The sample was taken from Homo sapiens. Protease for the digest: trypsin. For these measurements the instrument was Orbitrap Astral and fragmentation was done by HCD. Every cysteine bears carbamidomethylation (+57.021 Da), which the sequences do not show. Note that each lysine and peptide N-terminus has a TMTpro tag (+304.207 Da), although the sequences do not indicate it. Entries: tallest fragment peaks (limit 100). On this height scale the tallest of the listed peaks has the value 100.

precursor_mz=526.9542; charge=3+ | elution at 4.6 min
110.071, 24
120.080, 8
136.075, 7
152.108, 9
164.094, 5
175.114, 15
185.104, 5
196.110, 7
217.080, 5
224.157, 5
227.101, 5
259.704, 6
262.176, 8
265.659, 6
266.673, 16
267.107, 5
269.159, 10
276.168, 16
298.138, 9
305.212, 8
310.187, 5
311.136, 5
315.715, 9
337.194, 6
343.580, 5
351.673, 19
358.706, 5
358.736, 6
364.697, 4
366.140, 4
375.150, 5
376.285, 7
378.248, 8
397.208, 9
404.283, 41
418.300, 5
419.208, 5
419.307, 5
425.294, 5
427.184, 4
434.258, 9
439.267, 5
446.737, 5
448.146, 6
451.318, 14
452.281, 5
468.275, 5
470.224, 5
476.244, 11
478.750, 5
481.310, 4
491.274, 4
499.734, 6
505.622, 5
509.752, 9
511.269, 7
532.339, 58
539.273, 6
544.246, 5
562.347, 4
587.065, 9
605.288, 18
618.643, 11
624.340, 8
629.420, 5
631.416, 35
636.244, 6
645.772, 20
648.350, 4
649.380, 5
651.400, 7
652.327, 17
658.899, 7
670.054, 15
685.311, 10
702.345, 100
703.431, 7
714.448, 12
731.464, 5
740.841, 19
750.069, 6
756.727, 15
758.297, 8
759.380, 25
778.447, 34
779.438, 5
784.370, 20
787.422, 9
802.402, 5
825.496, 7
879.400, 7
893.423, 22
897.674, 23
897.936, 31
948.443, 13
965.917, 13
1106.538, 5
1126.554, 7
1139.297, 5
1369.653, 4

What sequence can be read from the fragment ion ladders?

The precursor, m/z 526.9542 with charge state 3+, has neutral mass 1577.841 Da.

Starting from water plus a proton (19.018), the y series reads from the C-terminus:
y2 276.168: +257.150 = a gap that could be R + T
y4 476.244: +200.076 = a gap that could be A + E
y5 605.288: +129.044 = E
y6 702.345: +97.057 = P
y8 948.443: +246.098 = a gap that could be M(+15.99) + V
Delta (MH+ - last y): 630.41 = unidentified residues

b ladder, read from the N-terminal end, beginning with a proton (1.007):
b1 404.283: +403.276 = V with the terminal +304.21
b2 532.339: +128.056 = Q
b3 631.416: +99.077 = V
b4 778.447: +147.031 = M(+15.99)

Given the precursor mass, the b ion at 778.447 and the y ion at 702.345 break bonds that are 99.06 apart: V

Sequence with mass gaps: VQVM(ox)VPE{200.076}{257.150}.

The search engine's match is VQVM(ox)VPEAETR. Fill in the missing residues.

- AE: calculated 200.080, observed 200.076
- TR: calculated 257.149, observed 257.150
Whole peptide: calculated 1577.841 Da, measured 1577.841.

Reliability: almost certain
Peak identities: y6 (702.345), b2 (532.339), b1 (404.283), b3 (631.416), b4 (778.447), y7-NH3 (784.370), y6++ (351.673), y5 (605.288), y2 (276.168), y8 (948.443), b4-CH4SO (714.448), y4 (476.244), y6-NH3 (685.311), internal-VPEA (397.208), internal-PEA (298.138), tag ion (305.212), a1 (376.285), precursor-CH4SO+++ (505.622), internal-PEAE (427.184)